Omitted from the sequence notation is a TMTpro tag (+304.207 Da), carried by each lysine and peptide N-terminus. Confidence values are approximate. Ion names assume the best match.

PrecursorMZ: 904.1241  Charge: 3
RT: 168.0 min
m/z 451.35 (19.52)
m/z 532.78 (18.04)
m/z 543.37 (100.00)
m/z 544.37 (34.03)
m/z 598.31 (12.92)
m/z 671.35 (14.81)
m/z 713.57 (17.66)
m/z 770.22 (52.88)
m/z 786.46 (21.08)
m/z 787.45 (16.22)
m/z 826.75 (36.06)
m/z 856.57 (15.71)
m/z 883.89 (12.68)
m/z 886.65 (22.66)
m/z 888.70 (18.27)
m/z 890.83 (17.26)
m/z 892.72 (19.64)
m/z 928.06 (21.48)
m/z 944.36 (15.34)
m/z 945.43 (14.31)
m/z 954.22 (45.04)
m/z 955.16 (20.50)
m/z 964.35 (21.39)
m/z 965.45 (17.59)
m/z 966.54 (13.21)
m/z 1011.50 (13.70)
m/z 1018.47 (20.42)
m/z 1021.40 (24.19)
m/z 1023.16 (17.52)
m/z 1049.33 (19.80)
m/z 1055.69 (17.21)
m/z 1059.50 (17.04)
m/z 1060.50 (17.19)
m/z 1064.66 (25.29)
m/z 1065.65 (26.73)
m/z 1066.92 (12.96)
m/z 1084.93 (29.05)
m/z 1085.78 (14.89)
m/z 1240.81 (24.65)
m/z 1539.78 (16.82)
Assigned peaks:
m/z 543.37: y5
m/z 671.35: y6 +Q
m/z 786.46: y7 +D
m/z 944.36: y9 +SA
m/z 1059.50: y10 +D
m/z 1064.66: b7
m/z 713.57: b10++ +MDD
m/z 770.22: b11++ +I
m/z 826.75: b12++ +L
m/z 883.89: b13++ +D
m/z 1084.93: b17++
m/z 954.22: b15-H2O++
m/z 1011.50: b16-H2O++
m/z 544.37: y5 isotope
Candidates:
1) LAFAEEVMDDILDSADQPLTGR 0.90
Mods: only the fixed ones; Error: +0.5 ppm; Share of listed intensity explained: 47%; Bonds covered: 8 of 21; Protein: DNA-directed RNA polymerase, mitochondrial (POLRMT, O00411); Residues: 861-882; Protein's organism: Homo sapiens; Precursor neutral mass: 2709.350 Da; Stretches of unproven order: L1-V7, M8-D10, S14-A15, P18-R22

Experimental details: Sample: Homo sapiens. Conditions of this sample: strain: HEK293T; material: cultured cells; extract: AHA-labelled newly synthesized proteins, streptavidin enrichment. The protein sample was treated with trypsin for digestion. The mass spectrometer used was Orbitrap Fusion Lumos, with CID as the fragmentation method. MS2 resolution: low (0.5 m/z tolerance).